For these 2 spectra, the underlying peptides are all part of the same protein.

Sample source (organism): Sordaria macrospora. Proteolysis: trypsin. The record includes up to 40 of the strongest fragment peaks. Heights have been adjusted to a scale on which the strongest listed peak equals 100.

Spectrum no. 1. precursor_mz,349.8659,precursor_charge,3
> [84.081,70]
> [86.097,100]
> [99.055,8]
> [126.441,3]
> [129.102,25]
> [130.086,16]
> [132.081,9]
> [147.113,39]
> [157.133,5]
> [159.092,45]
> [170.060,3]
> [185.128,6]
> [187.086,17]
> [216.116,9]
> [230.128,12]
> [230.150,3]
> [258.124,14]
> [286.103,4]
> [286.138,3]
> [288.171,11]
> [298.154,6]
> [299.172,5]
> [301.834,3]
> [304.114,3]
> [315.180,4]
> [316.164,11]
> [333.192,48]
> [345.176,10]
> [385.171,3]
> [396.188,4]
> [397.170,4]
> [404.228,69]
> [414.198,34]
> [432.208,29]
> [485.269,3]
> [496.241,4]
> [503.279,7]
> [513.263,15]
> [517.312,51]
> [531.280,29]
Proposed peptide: KTDSVLAWK (99%)
Matched peaks:
147.113 y_1
333.192 y_2
404.228 y_3
517.312 y_4
230.150 b_2
345.176 b_3
432.208 b_4
531.280 b_5
129.102 y_1-18
130.086 y_1-17
315.180 y_2-18
316.164 y_2-17
414.198 b_4-18
513.263 b_5-18
503.279 a_5
157.133 internal LA-28
185.128 internal LA
230.128 internal AW-28
258.124 internal AW
286.103 internal TDS-18
304.114 internal TDS
84.081 Imm-K-17
86.097 Imm-L/I
159.092 Imm-W

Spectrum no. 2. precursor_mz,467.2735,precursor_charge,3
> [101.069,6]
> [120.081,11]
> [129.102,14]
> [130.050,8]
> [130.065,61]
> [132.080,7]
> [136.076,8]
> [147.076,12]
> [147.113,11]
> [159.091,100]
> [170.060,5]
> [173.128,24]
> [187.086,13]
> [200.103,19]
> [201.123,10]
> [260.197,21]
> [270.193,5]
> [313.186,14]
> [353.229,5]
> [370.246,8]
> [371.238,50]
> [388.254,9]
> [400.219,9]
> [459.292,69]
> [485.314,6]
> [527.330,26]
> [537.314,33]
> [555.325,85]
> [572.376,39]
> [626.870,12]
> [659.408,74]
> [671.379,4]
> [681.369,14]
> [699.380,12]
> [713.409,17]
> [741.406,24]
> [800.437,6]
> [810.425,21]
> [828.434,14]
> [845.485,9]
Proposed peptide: RITPSWSIAQLK (99%)
Matched peaks:
147.113 y_1
260.197 y_2
388.254 y_3
459.292 y_4
572.376 y_5
659.408 y_6
845.485 y_7
270.193 b_2
371.238 b_3
555.325 b_5
741.406 b_6
828.434 b_7
129.102 y_1-18
370.246 y_3-18
353.229 b_3-18
537.314 b_5-18
810.425 b_7-18
527.330 a_5
713.409 a_6
800.437 a_7
173.128 internal SI-28
200.103 internal AQ
201.123 internal SI
313.186 internal IAQ
400.219 internal SIAQ
101.069 Imm-Q
159.091 Imm-W

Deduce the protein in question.
CAP-Gly domain-containing protein (SMACR_02414, A0A8S8ZE01).

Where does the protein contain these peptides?
RITPSWSIAQLK (18-29), KTDSVLAWK (110-118).

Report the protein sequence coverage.
The peptides include 21 of the 240 residues of the protein (9%).